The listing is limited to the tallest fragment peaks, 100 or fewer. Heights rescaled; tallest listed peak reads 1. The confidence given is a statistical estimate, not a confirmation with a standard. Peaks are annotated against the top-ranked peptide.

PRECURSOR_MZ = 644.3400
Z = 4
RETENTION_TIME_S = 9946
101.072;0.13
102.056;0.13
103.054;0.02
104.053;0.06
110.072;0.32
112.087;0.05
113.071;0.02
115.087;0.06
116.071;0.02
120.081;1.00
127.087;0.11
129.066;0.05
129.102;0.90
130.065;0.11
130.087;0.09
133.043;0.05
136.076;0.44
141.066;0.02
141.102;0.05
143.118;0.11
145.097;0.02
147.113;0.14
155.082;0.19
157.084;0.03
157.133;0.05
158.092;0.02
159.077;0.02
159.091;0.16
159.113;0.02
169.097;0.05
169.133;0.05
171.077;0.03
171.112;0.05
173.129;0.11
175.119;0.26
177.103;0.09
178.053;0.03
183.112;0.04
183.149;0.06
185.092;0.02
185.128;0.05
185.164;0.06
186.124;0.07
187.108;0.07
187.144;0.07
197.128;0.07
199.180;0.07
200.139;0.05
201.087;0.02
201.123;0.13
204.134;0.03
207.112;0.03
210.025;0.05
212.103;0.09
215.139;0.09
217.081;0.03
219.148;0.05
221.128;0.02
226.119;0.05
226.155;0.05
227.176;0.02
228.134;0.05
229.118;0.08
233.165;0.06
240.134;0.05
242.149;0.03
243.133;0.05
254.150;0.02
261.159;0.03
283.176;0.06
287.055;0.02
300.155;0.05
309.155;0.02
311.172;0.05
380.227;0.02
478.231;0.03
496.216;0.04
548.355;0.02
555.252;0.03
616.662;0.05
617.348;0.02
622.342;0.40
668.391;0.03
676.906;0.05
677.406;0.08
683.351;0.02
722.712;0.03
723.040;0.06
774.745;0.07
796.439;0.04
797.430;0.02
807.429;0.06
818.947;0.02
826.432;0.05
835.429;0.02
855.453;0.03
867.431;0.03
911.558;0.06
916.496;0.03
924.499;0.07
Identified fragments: 175.119: y1, 911.558: y8, 676.906: y11^2, 622.342: y15^3, 722.712: y17^3, 774.745: y19^3, 155.082: b2, 309.155: b4, 158.092: y1-17, 668.391: y11-17^2, 818.947: y13-17^2, 924.499: y15-17^2, 127.087: a2, 102.056: imm(E), 112.087: imm(R-17), 159.091: imm(W), 677.406: y11^2 iso1, 723.040: y17^3 iso1
Assignment: PGPGVWDPNWDRREPLSLINVR via the M+1 peak - 0.90
Modified residues: none; Calculated mass: 2572.3299 Da; Explained intensity: 22%; Bonds covered: 8 of 21; Protein: Serine/threonine-protein phosphatase PGAM5, mitochondrial (PGAM5, Q96HS1); Taxon: Homo sapiens; Stretches of unproven order: P1-G2, W6-D7, P8-D11, R12-E14, P15-V21

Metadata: Organism of origin: Homo sapiens. Sample details: material: peripheral blood mononuclear cells; treatment: inflammatory stimulation plus dexamethasone; extract: nuclear proteins; method: Q Exactive LC-MS/MS. Cleavage enzyme: trypsin. The technique used to fragment the peptides was HCD.